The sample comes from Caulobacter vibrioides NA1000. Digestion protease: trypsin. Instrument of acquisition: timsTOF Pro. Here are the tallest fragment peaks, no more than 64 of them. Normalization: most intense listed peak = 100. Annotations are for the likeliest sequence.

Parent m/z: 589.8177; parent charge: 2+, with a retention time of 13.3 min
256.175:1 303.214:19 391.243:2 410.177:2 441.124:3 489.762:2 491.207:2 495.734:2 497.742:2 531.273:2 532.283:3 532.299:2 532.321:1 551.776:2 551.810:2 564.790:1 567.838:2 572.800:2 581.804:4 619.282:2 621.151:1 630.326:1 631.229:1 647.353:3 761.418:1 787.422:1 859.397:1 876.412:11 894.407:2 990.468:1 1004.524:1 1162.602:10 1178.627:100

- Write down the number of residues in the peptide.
  The peptide is 9 residues long.

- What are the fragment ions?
  1178.627 parent, 303.214 y2, 876.412 b7, 532.283 y4, 647.353 b5, 391.243 a3, 1004.524 b8, 859.397 b7-NH3, 532.321 b4, 630.326 b5-NH3, 256.175 b2

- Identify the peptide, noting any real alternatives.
  RVYIDNDKR
Confidence: 99%

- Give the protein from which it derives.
  Uncharacterized protein (CCNA_01929, A0A0H3C938), residues 96 to 104.